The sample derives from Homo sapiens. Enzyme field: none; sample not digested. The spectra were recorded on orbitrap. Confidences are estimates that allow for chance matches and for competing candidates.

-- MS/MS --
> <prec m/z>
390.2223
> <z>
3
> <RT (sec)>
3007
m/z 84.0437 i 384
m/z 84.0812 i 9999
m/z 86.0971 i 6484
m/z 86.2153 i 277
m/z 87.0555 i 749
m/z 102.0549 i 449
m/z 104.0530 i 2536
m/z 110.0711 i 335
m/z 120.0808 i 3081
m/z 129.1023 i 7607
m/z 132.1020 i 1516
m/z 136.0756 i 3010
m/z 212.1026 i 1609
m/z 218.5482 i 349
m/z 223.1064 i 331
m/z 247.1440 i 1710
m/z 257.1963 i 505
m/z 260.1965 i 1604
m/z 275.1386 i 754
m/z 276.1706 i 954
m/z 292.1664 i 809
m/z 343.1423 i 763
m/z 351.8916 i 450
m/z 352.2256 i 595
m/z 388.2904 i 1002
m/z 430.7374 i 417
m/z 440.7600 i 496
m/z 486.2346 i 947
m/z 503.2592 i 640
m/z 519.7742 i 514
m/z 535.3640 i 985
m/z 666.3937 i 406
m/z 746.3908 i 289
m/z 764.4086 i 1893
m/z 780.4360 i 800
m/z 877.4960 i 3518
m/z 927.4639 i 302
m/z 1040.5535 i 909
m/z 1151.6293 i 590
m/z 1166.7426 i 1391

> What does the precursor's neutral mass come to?
Computed: 1167.645 Da. Method: (m/z − 1.00728) × 3.

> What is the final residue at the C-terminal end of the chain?
L/I = leucine or isoleucine.

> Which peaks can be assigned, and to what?
immonium K-NH3 at 84.0812 | immonium L/I at 86.0971 | immonium N at 87.0555 | immonium M at 104.0530 | immonium F at 120.0808 | y1 at 132.1020 | immonium Y at 136.0756 | int. PN at 212.1026 | int. KK at 257.1963 | y2 at 260.1965 | b2-NH3 at 275.1386 | int. FK at 276.1706 | b2 at 292.1664 | int. PNM at 343.1423 | y3 at 388.2904 | y7-NH3++ at 430.7374 | b4-NH3 at 486.2346 | b4 at 503.2592 | y4 at 535.3640 | y5 at 666.3937 | y6 at 780.4360 | y7 at 877.4960 | y8 at 1040.5535

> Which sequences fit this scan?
{"KYPNMFKKI": 0.99}

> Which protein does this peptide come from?
Adenosylhomocysteinase 3 (AHCYL2, Q96HN2), residues 321 to 329.

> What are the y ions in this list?
y1, y2, y3, y4, y5, y6, y7 and y8.

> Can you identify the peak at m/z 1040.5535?
The peak at m/z 1040.5535 belongs to y8, i.e. the last 8 residues (YPNMFKKI), charge 1+.

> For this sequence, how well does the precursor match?
By calculation the m/z is 390.2231, which means an error of -2.0 ppm.